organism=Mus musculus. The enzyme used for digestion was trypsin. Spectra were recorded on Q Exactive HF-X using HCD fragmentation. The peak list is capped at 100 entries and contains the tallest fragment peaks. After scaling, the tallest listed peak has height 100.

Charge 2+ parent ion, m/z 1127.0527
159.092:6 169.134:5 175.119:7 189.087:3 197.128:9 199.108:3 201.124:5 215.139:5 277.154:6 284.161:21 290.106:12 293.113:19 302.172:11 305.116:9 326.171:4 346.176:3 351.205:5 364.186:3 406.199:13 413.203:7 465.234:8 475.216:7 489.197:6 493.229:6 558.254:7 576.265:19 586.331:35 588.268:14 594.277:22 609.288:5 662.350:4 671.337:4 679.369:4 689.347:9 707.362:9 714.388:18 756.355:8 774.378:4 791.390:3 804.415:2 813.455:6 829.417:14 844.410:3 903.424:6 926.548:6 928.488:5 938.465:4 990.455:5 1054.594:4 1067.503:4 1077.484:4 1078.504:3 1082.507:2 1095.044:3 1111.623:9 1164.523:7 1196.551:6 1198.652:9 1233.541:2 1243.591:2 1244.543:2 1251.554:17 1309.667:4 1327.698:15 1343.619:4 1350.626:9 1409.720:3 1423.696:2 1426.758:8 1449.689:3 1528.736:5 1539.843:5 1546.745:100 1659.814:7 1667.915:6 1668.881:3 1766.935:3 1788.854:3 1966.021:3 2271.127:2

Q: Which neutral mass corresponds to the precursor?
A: Result 2252.091 Da; calc: (m/z − 1.00728) × 2.

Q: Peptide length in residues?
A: 20 residues in total.

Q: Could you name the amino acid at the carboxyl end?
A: K (lysine).

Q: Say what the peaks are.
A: 351.21 -> y3 +FGK | 609.29 -> y5 +EE | 756.36 -> y6 +F | 903.42 -> y7 +F | 990.46 -> y8 +S | 1077.48 -> y9 +S | 1164.52 -> y10 +S | 1251.55 -> y11 +S | 1350.63 -> y12 +V | 1449.69 -> y13 +V | 1546.75 -> y14 +P | 1659.81 -> y15 +I | 1788.85 -> y16 +E | 189.09 -> b2 +TS | 302.17 -> b3 +L | 465.23 -> b4 +Y | 594.28 -> b5 +E | 707.36 -> b6 +I | 804.42 -> b7 +P | 1233.54 -> y11-H2O | 1528.74 -> y14-H2O | 284.16 -> b3-H2O | 576.27 -> b5-H2O | 689.35 -> b6-H2O | 679.37 -> a6 | 169.13 -> internal-PV-CO | 197.13 -> internal-PV | 201.12 -> internal-SL | 277.15 -> internal-LY | 293.11 -> internal-YE | 346.18 -> internal-SLY-H2O | 364.19 -> internal-SLY | 406.20 -> internal-LYE | 493.23 -> internal-SLYE

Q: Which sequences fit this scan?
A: TSLYEIPVVSSSSFFEEFGK [0.99]

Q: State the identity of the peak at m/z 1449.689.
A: m/z 1449.689 represents y13, namely the last 13 residues (VVSSSSFFEEFGK), charge 1+.

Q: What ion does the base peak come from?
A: The ion at m/z 1546.745 is y14, corresponding to the last 14 residues (PVVSSSSFFEEFGK), charge 1+.